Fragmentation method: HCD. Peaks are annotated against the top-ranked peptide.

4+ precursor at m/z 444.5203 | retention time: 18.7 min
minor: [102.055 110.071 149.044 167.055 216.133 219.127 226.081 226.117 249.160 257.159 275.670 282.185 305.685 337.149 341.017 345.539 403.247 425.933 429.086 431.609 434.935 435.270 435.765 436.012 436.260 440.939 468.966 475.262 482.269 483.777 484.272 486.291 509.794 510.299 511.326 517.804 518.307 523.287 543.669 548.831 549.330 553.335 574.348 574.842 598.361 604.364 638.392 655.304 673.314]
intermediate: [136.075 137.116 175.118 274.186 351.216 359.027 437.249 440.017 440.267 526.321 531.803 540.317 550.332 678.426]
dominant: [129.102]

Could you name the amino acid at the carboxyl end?
Arginine, symbol R.

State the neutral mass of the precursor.
The neutral mass is 1774.052 Da, from (m/z − 1.00728) × 4.

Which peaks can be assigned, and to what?
  175.118 y1 +R
  274.186 y2 +V
  437.249 y3 +Y
  219.127 y3²⁺
  550.332 y4 +L
  275.670 y4²⁺
  678.426 y5 +K
  510.299 y8²⁺ +NNI
  574.348 y9²⁺ +K
  638.392 y10²⁺ +K
  425.933 y10³⁺
  511.326 y12³⁺ +KK
  257.159 y2-NH3
  226.081 b2-H2O
  482.269 b4-H2O
  305.685 b5-H2O²⁺
  483.777 b8-H2O²⁺
  484.272 b8-NH3²⁺
  540.317 b9-H2O²⁺
  604.364 b10-H2O²⁺
  102.055 a1
  440.017 precursor-H2O⁴⁺
  440.267 precursor-NH3⁴⁺
  136.075 imm. Y

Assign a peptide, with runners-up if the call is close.
- ENKKKKNNIKLYVR | firm, 99%

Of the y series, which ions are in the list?
y1, y2, y3, y4, y5, y8, y9, y10 and y12.

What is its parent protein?
Heat shock protein HSP 90-beta (HSP90AB1, P08238), residues 345 to 358 (not unique: other genes encoding it, 1).